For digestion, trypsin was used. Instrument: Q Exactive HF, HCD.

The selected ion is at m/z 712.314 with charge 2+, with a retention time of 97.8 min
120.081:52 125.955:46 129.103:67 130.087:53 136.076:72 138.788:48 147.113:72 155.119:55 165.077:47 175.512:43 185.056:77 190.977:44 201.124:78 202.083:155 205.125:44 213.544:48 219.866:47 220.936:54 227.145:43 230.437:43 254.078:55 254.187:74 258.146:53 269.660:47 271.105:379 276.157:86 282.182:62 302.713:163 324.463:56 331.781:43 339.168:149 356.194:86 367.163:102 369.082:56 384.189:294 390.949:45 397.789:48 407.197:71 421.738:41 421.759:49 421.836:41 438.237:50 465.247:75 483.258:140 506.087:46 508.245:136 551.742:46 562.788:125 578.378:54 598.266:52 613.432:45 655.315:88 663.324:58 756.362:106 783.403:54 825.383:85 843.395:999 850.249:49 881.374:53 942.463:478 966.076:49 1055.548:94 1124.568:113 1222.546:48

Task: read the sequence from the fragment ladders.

Taking the precursor at m/z 712.314 with its charge of 2+, we get a neutral mass of 1422.613 Da.

Series: y; read from: C-terminus; start: water plus a proton (19.018):
y1 147.113: +128.095 = K
y2 276.157: +129.044 = E
y3 407.197: +131.040 = M
y4 508.245: +101.048 = T
y5 655.315: +147.070 = F
y6 756.362: +101.047 = T
y7 843.395: +87.033 = S
y8 942.463: +99.068 = V
y9 1055.548: +113.085 = L/I
y10 1222.546: +166.998 = S(+79.97)
Gap between the last y ion and the whole peptide (MH+): 201.07 = a gap that could be N + S

b ladder as read from the N-terminus, with a proton (1.007) as the base:
b2 202.083: +201.076 = a gap that could be N + S
b3 369.082: +166.999 = S(+79.97)

So far the sequence reads [gap 201.076]S(ph)LVSTFTMEK, with masses in place of the unread parts. Leu and Ile weigh the same, so both are written L.

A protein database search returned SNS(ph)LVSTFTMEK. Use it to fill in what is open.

Gap 201.076 -> SN (201.075)
Whole peptide: calculated 1422.610 Da, measured 1422.613.

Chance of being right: 99%
Interpreted peaks: 843.395 = y7+; 942.463 = y8+; 271.105 = b3-H3PO4+; 384.189 = b4-H3PO4+; 202.083 = b2+; 483.258 = b5-H3PO4+; 508.245 = y4+; 562.788 = y10-H3PO4++; 1124.568 = y10-H3PO4+; 756.362 = y6+; 1055.548 = y9+; 655.315 = y5+; 276.157 = y2+; 825.383 = y7-H2O+; 185.056 = b2-NH3+; 147.113 = y1+; 407.197 = y3+; 129.103 = y1-H2O+; 663.324 = precursor-H3PO4++; 369.082 = b3+; 258.146 = y2-H2O+; 130.087 = y1-NH3+; 120.081 = imm. F; 1222.546 = y10+